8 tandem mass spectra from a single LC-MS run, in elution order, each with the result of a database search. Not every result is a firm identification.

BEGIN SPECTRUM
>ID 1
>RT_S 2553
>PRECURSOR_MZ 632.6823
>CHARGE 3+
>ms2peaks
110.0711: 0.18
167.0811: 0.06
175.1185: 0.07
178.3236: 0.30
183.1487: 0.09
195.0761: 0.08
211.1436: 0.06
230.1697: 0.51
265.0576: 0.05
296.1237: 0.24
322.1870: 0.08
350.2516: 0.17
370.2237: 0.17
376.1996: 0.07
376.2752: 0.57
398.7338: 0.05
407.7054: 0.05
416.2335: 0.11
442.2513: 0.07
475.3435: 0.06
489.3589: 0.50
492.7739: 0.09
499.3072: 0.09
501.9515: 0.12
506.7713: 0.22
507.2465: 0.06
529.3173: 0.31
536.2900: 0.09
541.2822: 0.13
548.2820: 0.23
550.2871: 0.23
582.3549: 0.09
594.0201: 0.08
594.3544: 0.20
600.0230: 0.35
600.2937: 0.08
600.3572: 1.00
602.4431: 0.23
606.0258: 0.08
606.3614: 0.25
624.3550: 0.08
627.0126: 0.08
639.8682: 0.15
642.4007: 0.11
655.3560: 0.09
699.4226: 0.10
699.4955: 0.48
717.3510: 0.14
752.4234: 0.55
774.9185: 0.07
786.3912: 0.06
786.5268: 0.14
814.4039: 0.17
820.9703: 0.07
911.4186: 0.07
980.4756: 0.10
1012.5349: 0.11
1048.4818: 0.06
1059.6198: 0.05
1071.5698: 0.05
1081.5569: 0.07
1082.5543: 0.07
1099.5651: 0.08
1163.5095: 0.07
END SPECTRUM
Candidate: [+229.1629]-RVAGGS[+79.9663]GSESPLLK[+229.1629]
Confidence in the match: 0.99
Not ruled out: none found
Modified residues: a TMT 6/10/11-plex tag on the N-terminus, phosphorylation on S6 and a TMT 6/10/11-plex tag on K14 | Chemical formula: C73[13C]8H141N20[15N]2O27P | Explained intensity: 39% | Bonds covered: 6 of 13 | Protein match: Phosphatidylserine synthase 2 (Ptdss2, Q9Z1X2) | Observed mass: 1895.025 Da
Assignments: {"y(1)": 376.2752, "tag ion": 230.1697, "y(2)": 489.3589, "y(4)": 699.4955, "precursor-H3PO4+++": 600.0230, "b(10)-H3PO4++": 550.2871, "y(3)": 602.4431, "b(9)-H3PO4++": 506.7713, "y(4)++": 350.2516, "b(6)-H3PO4++": 370.2237, "y(5)": 786.5268, "b(9)-H3PO4": 1012.5349, "b(12)-H3PO4++": 655.3560, "b(10)-H3PO4": 1099.5651, "precursor-NH3+++": 627.0126, "b(8)-H3PO4++": 442.2513, "b(7)-H3PO4++": 398.7338, "y(8)": 1059.6198}

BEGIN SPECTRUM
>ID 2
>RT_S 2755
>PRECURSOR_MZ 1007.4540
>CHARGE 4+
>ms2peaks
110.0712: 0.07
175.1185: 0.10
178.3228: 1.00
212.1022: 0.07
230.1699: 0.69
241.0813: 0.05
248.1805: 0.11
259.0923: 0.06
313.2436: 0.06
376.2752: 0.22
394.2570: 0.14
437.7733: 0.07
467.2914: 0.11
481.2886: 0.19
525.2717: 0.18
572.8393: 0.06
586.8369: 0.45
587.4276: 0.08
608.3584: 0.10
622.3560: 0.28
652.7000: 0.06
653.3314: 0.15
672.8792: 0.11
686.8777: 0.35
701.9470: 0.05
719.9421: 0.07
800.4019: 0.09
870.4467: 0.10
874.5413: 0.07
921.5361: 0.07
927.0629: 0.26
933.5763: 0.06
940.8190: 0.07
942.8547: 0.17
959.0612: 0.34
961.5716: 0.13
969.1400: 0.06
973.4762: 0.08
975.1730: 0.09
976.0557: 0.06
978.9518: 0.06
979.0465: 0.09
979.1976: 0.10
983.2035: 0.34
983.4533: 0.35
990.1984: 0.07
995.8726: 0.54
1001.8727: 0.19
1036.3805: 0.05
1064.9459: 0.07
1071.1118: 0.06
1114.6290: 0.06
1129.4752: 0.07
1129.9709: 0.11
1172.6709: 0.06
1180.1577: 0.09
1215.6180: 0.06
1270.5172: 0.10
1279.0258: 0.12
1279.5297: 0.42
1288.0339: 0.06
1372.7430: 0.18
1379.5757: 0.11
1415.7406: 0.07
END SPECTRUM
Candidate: [+229.1629]-K[+229.1629]AESSPNAEPSDEGNSREHS[+79.9663]AGSC[+45.9877]TNFQC[+45.9877]K[+229.1629]
Confidence in the match: 0.45
Not ruled out: [+229.1629]-K[+229.1629]AESSPNAEPSDEGNS[+79.9663]REHSAGSC[+45.9877]TNFQC[+45.9877]K[+229.1629] [0.40]; anything else [0.15]
Positional isomers that this scan does not fully resolve.
Protein match: SPARC-like protein 1 (Sparcl1, P70663) | Observed mass: 4025.787 Da
Assignments (top candidate): {"tag ion": 230.1699, "b(7)++": 586.8369, "b(9)++": 686.8777, "b(8)++": 622.3560, "y(1)": 376.2752, "b(5)++": 481.2886, "y(2)": 525.2717, "b(9)": 1372.7430, "y(3)": 653.3314, "b(3)++": 394.2570, "b(5)": 961.5716, "y(21)-H3PO4++": 1279.0258, "y(10)": 1379.5757, "y(18)-H3PO4++ 13C": 1129.9709, "y(4)": 800.4019, "b(1)": 587.4276, "imm(H)": 110.0712, "b(4)": 874.5413, "b(4)++": 437.7733, "y(17)-H3PO4++": 1064.9459, "y(18)-H3PO4++": 1129.4752, "a(5)": 933.5763, "b(7)": 1172.6709}

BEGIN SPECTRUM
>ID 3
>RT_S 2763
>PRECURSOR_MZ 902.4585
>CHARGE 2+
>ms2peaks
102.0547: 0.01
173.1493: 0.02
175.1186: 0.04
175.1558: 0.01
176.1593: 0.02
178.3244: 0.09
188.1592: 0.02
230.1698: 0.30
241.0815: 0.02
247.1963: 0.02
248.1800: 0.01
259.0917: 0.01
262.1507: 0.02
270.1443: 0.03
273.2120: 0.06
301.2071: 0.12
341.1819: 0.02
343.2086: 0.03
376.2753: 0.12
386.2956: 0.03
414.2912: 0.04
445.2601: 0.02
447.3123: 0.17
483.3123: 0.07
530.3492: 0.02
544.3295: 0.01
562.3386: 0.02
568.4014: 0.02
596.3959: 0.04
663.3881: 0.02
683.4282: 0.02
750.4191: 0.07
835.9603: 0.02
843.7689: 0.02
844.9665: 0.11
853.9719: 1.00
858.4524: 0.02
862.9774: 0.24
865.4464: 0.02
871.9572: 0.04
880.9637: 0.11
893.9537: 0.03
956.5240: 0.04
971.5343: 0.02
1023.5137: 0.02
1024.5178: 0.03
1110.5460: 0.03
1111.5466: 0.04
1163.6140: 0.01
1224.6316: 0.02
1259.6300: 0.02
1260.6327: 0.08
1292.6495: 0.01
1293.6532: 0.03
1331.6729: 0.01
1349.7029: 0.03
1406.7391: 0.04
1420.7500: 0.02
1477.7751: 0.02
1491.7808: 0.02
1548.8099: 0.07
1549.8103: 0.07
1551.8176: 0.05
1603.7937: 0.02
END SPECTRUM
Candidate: [+229.1629]-ALS[+79.9663]LSSADSTDAK[+229.1629]
Confidence in the match: 0.98
Not ruled out: none found
Modified residues: a TMT 6/10/11-plex tag on the N-terminus, phosphorylation on S3 and a TMT 6/10/11-plex tag on K13 | Chemical formula: C67[13C]8H129N16[15N]2O30P | Explained intensity: 34% | Bonds covered: 10 of 12 | Protein match: Protein PRRC2B (Prrc2b, Q7TPM1) | Observed mass: 1802.902 Da
Assignments: {"tag ion": 230.1698, "y(2)": 447.3123, "y(1)": 376.2753, "b(1)": 301.2071, "b(3)-H3PO4": 483.3123, "y(5)": 750.4191, "a(1)": 273.2120, "b(2)": 414.2912, "b(8)-H3PO4": 956.5240, "b(4)-H3PO4": 596.3959, "precursor-NH3++": 893.9537, "a(2)": 386.2956, "y(8) 13C": 1024.5178, "y(9)": 1110.5460, "b(11)-H3PO4": 1259.6300, "y(6)": 865.4464, "y(8)": 1023.5137, "y(4)": 663.3881, "y(3)": 562.3386, "b(5)-H3PO4": 683.4282, "y(11)-H3PO4": 1292.6495, "y(3)-H2O": 544.3295}

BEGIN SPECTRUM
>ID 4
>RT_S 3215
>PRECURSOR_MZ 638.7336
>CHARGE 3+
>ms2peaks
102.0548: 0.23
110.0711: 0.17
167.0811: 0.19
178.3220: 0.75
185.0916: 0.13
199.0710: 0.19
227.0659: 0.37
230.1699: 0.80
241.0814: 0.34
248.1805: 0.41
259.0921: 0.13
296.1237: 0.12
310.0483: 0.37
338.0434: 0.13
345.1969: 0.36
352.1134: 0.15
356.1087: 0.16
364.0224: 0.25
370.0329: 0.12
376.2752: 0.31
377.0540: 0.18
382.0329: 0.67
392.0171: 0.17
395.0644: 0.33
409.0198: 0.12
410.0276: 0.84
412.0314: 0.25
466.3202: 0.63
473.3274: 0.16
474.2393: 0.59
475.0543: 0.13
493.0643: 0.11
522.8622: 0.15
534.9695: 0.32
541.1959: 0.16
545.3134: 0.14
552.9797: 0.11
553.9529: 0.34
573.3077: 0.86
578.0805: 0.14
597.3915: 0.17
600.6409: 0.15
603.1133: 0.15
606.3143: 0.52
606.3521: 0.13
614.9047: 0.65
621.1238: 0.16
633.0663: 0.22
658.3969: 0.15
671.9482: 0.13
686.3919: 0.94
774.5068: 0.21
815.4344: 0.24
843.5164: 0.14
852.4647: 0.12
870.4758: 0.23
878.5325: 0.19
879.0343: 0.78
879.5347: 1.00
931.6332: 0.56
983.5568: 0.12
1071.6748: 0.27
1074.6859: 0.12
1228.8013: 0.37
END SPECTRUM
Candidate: [+229.1629]-DEVIPSLPTK[+229.1629]K[+229.1629]
Confidence in the match: 0.99
Not ruled out: none found
Modified residues: a TMT 6/10/11-plex tag on the N-terminus, a TMT 6/10/11-plex tag on K10 and a TMT 6/10/11-plex tag on K11 | Chemical formula: C79[13C]12H155N16[15N]3O24 | Explained intensity: 36% | Bonds covered: 7 of 10 | Protein match: Mimecan (Ogn, Q62000) | Observed mass: 1913.179 Da
Assignments: {"b(4)": 686.3919, "b(3)": 573.3077, "tag ion": 230.1699, "y(7)++": 614.9047, "y(4)++": 466.3202, "b(2)": 474.2393, "y(4)": 931.6332, "y(7)": 1228.8013, "b(1)": 345.1969, "y(1)": 376.2752, "imm(E)": 102.0548, "b(6)": 870.4758, "y(5)++": 522.8622, "a(4)": 658.3969, "a(3)": 545.3134, "b(6)-H2O": 852.4647, "b(7)": 983.5568}

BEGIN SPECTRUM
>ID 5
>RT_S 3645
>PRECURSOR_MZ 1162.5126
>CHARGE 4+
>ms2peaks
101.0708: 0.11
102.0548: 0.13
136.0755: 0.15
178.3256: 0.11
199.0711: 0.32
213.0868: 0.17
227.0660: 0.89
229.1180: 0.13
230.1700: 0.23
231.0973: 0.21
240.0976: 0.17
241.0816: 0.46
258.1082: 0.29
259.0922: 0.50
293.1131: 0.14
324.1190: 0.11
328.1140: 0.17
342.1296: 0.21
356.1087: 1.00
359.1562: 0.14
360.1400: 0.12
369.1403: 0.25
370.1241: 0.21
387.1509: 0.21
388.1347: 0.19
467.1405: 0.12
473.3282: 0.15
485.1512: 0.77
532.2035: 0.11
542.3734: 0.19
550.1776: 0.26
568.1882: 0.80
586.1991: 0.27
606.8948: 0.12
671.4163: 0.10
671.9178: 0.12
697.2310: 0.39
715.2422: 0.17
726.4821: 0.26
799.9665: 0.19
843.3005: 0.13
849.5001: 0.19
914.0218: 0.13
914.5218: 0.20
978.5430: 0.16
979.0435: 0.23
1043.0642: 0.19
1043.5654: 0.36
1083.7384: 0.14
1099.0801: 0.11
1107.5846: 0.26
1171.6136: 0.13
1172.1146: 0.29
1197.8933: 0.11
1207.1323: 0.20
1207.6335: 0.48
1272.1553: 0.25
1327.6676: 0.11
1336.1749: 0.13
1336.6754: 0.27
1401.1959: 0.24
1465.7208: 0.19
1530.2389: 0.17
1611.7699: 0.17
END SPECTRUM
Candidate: [+42.0106]-S[+79.9663]DEETEQVEEQYEEEEEAQEEEEVQEEEK[+229.1629]PRPK[+229.1629]
Confidence in the match: 0.99
Not ruled out: none found
Modified residues: acetylation on the N-terminus, phosphorylation on S1, a TMT 6/10/11-plex tag on K29 and a TMT 6/10/11-plex tag on K33 | Chemical formula: C184[13C]8H295N44[15N]2O85P | Explained intensity: 64% | Bonds covered: 14 of 32 | Protein match: Isoform B2e17 of Troponin T, fast skeletal muscle (Tnnt3, Q9QZ47-8) | Observed mass: 4646.021 Da
Assignments: {"b(3)-H3PO4": 356.1087, "b(2)-H3PO4": 227.0660, "b(4)-H3PO4": 485.1512, "y(16)++ 13C": 1207.6335, "y(13)++ 13C": 1043.5654, "y(15)++ 13C": 1172.1146, "b(5)-H3PO4": 586.1991, "y(18)++ 13C": 1336.6754, "y(14)++": 1107.5846, "y(4)": 726.4821, "int. EEQ-H2O": 369.1403, "tag ion": 230.1700, "y(12)++ 13C": 979.0435, "int. EEQ": 387.1509, "int. EET-H2O": 342.1296, "int. EEE-H2O": 370.1241, "y(16)++": 1207.1323, "y(11)++ 13C": 914.5218, "y(10)++": 849.5001, "y(13)++": 1043.0642, "y(5)++": 542.3734, "int. EEE": 388.1347, "y(9)++": 799.9665, "b(6)-H3PO4": 715.2422, "y(12)++": 978.5430, "y(2)": 473.3282, "imm(Y)": 136.0755, "y(5)": 1083.7384, "int. TEQ": 359.1562, "y(11)++": 914.0218, "imm(E)": 102.0548, "y(18)++": 1336.1749, "y(15)++": 1171.6136, "b(7)-H3PO4": 843.3005, "y(7)++ 13C": 671.9178, "y(6)++": 606.8948, "int. EET": 360.1400, "imm(Q)": 101.0708, "y(18)-NH3++": 1327.6676, "y(14)-NH3++": 1099.0801, "y(7)++": 671.4163}

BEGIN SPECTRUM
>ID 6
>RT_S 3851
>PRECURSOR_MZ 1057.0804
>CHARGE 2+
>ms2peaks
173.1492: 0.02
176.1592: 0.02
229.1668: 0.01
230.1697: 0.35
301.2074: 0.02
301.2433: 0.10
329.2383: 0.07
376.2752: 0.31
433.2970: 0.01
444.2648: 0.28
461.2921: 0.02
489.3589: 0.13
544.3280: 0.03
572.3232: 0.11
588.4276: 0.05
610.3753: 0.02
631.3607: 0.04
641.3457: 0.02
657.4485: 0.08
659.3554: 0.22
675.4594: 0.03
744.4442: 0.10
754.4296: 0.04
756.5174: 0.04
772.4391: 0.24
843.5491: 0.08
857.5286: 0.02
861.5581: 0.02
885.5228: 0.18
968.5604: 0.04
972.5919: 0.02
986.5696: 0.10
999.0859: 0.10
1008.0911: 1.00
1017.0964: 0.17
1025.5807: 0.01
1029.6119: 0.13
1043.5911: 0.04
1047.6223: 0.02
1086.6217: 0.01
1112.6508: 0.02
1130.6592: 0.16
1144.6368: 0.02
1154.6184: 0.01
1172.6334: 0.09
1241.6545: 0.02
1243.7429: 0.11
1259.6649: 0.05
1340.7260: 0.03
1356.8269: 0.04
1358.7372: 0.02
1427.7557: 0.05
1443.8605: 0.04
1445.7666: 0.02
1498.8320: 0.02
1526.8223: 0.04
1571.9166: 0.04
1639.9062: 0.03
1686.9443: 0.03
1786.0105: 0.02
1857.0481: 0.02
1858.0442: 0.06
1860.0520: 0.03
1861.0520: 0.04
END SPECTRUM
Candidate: [+229.1629]-VDQSILTGESVS[+79.9663]VIK[+229.1629]
Confidence in the match: 0.98
Not ruled out: none found
Modified residues: a TMT 6/10/11-plex tag on the N-terminus, phosphorylation on S12 and a TMT 6/10/11-plex tag on K15 | Chemical formula: C84[13C]8H160N19[15N]2O32P | Explained intensity: 87% | Bonds covered: 14 of 14 | Observed mass: 2112.146 Da
Assignments: {"precursor-H3PO4++": 1008.0911, "tag ion": 230.1697, "y(1)": 376.2752, "b(2)": 444.2648, "b(5)": 772.4391, "b(4)": 659.3554, "b(6)": 885.5228, "y(9)-H3PO4": 1130.6592, "y(8)-H3PO4": 1029.6119, "y(2)": 489.3589, "y(10)-H3PO4": 1243.7429, "b(3)": 572.3232, "a(5)": 744.4442, "a(1)": 301.2433, "b(7)": 986.5696, "b(9)": 1172.6334, "y(6)-H3PO4": 843.5491, "y(4)-H3PO4": 657.4485, "b(1)": 329.2383, "b(10)": 1259.6649, "b(12)-H3PO4": 1427.7557, "y(3)": 588.4276, "b(13)-H3PO4": 1526.8223, "b(7)-H2O": 968.5604, "a(4)": 631.3607, "b(8)": 1043.5911, "y(12)-H3PO4": 1443.8605, "b(5)-H2O": 754.4296, "y(13)-H3PO4": 1571.9166, "y(5)-H3PO4": 756.5174, "y(11)-H3PO4": 1356.8269, "a(3)": 544.3280, "y(14)-H3PO4": 1686.9443, "b(14)-H3PO4": 1639.9062, "b(11)-H2O": 1340.7260, "b(4)-H2O": 641.3457, "y(7)-H3PO4": 972.5919, "b(10)-H2O": 1241.6545, "a(6)": 857.5286, "b(11)": 1358.7372, "a(9)": 1144.6368, "b(8)-H2O": 1025.5807, "b(9)-H2O": 1154.6184}

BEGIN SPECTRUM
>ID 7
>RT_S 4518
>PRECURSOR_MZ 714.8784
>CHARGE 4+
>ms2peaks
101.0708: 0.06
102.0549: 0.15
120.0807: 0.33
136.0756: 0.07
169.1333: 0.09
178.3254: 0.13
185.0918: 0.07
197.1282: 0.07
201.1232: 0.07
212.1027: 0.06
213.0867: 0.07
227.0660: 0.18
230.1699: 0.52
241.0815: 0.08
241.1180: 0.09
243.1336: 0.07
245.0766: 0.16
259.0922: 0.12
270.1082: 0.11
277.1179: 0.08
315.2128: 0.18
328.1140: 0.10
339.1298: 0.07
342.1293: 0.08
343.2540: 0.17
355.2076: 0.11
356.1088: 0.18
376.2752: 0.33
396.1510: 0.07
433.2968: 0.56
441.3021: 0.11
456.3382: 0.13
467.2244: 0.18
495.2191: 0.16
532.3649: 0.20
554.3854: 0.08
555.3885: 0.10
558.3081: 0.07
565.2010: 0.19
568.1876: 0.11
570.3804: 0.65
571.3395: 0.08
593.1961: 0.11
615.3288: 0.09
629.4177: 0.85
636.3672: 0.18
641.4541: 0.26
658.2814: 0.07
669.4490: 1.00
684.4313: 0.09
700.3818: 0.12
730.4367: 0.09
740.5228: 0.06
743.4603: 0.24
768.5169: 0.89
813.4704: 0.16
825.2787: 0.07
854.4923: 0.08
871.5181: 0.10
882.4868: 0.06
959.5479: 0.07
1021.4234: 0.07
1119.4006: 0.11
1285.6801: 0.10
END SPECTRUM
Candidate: [+229.1629]-IINVVPGDS[+79.9663]GVYSFEVQNPVGK[+229.1629]
Confidence in the match: 0.60
Not ruled out: [+229.1629]-IINVVPGDSGVYS[+79.9663]FEVQNPVGK[+229.1629] [0.20]; [+229.1629]-IINVVPGDSGVY[+79.9663]SFEVQNPVGK[+229.1629] [0.20]
Positional isomers that this scan does not fully resolve.
Protein match: Titin (Ttn, A2ASS6) | Observed mass: 2855.484 Da
Assignments (top candidate): {"b(4)": 669.4490, "b(5)": 768.5169, "y(4)": 629.4177, "b(3)": 570.3804, "y(2)": 433.2968, "tag ion": 230.1699, "imm(F)": 120.0807, "y(1)": 376.2752, "a(4)": 641.4541, "y(5)": 743.4603, "y(3)": 532.3649, "y(4)++": 315.2128, "b(1)": 343.2540, "imm(E)": 102.0549, "b(2)": 456.3382, "int. PGDS[+79.9663]GV": 593.1961, "int. PGD": 270.1082, "y(6)": 871.5181, "int. VP-CO": 169.1333, "int. FE": 277.1179, "y(6)-NH3": 854.4923, "int. VP": 197.1282, "imm(Y)": 136.0756, "a(5)": 740.5228, "int. NP": 212.1027, "imm(Q)": 101.0708}

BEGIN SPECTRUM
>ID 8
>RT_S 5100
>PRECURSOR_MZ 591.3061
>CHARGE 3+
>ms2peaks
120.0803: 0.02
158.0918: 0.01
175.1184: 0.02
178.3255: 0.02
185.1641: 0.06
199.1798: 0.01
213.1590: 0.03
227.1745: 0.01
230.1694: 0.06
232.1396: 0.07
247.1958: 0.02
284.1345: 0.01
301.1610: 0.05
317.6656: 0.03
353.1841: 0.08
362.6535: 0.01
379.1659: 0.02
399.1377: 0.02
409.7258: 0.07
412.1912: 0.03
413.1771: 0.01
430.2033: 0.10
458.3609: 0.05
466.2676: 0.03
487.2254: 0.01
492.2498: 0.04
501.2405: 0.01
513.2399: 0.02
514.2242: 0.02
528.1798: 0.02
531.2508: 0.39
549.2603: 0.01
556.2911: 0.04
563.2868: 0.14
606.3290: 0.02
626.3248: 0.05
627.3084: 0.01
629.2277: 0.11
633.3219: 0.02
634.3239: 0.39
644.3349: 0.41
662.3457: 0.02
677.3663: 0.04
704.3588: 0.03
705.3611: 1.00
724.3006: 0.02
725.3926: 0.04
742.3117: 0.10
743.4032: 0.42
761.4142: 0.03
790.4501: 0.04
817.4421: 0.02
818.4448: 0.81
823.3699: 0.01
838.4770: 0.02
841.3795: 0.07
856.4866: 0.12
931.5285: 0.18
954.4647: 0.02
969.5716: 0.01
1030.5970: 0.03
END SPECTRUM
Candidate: [+229.1629]-C[+45.9877]LAAALIVLTES[+79.9663]GR
Confidence in the match: 0.99
Not ruled out: none found
Modified residues: a TMT 6/10/11-plex tag on the N-terminus, methylthio (MMTS) blocking on C1 and phosphorylation on S12 | Chemical formula: C70[13C]4H132N18[15N]O24PS2 | Explained intensity: 88% | Bonds covered: 13 of 13 | Protein match: Isoform M1 of Pyruvate kinase PKM (Pkm, P52480-2) | Observed mass: 1770.896 Da
Assignments: {"b(5)": 705.3611, "b(6)": 818.4448, "y(7)-H3PO4": 743.4032, "y(6)-H3PO4": 644.3349, "b(4)": 634.3239, "y(5)-H3PO4": 531.2508, "b(7)": 931.5285, "b(3)": 563.2868, "y(8)-H3PO4": 856.4866, "y(5)": 629.2277, "y(6)": 742.3117, "y(4)-H3PO4": 430.2033, "y(7)": 841.3795, "y(2)": 232.1396, "int. IV-CO": 185.1641, "tag ion": 230.1694, "y(3)-H3PO4": 301.1610, "a(5)": 677.3663, "a(6)": 790.4501, "b(2)": 492.2498, "y(7)-H2O++": 412.1912, "int. IV": 213.1590, "b(8)": 1030.5970, "y(6)-H2O": 724.3006, "y(8)": 954.4647, "a(4)": 606.3290, "y(1)": 175.1184, "y(3)": 399.1377, "b(1)": 379.1659, "y(4)": 528.1798, "y(7)-H2O": 823.3699, "y(9)-H3PO4": 969.5716, "int. LI-CO": 199.1798, "int. LI": 227.1745, "y(1)-NH3": 158.0918, "y(6)-H2O++": 362.6535}

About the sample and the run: Sampled organism(s): Mus musculus. Sample conditions: strain: C57BL/6J; material: quadriceps muscle; extract: TiO2 phosphopeptide enrichment (acetyl-lysine flow-through); sex: female; mixed groups: young, aged, aged + Corylin, pooled reference. The sample was digested using trypsin. Spectrometer: Orbitrap Fusion Lumos.